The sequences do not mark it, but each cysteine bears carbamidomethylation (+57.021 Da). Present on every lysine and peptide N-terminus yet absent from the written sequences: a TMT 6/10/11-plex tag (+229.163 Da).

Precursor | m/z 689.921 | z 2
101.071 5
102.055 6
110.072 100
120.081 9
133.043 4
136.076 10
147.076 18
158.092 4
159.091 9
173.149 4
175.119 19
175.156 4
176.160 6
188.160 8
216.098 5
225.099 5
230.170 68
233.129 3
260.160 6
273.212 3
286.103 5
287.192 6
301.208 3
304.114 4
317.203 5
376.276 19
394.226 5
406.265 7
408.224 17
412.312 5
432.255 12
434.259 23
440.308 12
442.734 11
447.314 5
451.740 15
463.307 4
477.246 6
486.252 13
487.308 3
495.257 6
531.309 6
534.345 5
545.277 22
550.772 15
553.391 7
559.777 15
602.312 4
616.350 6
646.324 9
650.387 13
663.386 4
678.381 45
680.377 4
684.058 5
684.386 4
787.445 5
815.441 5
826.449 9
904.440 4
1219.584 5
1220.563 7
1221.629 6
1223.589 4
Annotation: whole tag = 230.170, y1+ = 376.276, b2+ = 440.308, immonium Y = 136.076, y5+ = 826.449, b3+ = 553.391, immonium E = 102.055, y3+ = 534.345, a2+ = 412.312, y2+ = 463.307, y4+ = 663.386
Call: PLIYEASK
Reliability: very likely, 85%
Mods: only the fixed ones | Share of listed intensity explained: 21% | Precursor neutral mass: 1377.827 Da

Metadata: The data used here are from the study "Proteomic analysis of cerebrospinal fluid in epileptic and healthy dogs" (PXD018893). Sample species: Canis lupus familiaris. Conditions of this sample: material: cerebrospinal fluid. The digesting enzyme was trypsin. MS instrument: Q Exactive Plus.